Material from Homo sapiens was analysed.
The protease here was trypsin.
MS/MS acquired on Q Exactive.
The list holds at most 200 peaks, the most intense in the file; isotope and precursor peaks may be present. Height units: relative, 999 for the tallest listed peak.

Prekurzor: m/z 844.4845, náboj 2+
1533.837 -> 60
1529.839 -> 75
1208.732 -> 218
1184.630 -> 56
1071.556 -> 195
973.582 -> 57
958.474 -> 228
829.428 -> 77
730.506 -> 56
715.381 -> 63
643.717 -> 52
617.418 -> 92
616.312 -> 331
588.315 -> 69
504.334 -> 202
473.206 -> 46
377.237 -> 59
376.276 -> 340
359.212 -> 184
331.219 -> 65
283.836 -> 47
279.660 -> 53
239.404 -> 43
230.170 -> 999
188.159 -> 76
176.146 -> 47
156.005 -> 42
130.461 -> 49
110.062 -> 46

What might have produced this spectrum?
[+229.1629]-EQEVNELLQK[+229.1629] [99%]

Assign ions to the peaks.
cleaved tag = 230.170 | a1 = 331.219 | b1 = 359.212 | y1 = 376.276 | y2 = 504.334 | a3 = 588.315 | b3 = 616.312 | y3 = 617.418 | b4 = 715.381 | y4 = 730.506 | b5 = 829.428 | b6 = 958.474 | y6 = 973.582 | b7 = 1071.556 | b8 = 1184.630